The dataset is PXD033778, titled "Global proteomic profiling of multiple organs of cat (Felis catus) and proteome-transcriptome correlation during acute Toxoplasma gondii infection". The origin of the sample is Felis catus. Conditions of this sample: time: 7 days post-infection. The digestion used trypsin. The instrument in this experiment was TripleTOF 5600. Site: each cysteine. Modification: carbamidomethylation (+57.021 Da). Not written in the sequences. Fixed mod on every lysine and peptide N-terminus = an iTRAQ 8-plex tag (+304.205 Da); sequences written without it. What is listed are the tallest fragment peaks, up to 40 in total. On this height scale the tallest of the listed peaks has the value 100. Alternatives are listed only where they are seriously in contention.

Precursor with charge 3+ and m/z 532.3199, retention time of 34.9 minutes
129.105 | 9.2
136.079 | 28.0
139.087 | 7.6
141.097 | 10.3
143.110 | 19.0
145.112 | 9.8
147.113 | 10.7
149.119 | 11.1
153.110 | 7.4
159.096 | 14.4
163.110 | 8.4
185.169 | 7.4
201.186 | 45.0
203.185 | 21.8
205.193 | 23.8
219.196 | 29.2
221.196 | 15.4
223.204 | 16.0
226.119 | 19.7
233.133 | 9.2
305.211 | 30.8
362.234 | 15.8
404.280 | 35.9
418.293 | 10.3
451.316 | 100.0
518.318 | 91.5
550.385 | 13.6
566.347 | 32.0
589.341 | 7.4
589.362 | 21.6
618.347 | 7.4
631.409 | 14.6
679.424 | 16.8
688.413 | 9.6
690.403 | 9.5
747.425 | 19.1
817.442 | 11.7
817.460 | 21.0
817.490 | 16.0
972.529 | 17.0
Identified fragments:
451.316,y1
566.347,y2
679.424,y3
404.280,b1
518.318,b2
631.409,b3
688.413,b4
817.460,b5
305.211,intact tag
Ranked matches: {"VNIGEVLDK": "very strong, 99%"}
Mods: only the fixed ones | Monoisotopic mass: 1593.9551 Da | Precursor error: -10.8 ppm | Share of listed intensity explained: 43% | Source protein: Serine/threonine-protein kinase PRP4 homolog (PPIG, A0ABI8A5A9) | Taxon: Felis catus | Measured neutral mass: 1593.938 Da | Stretches of unproven order: none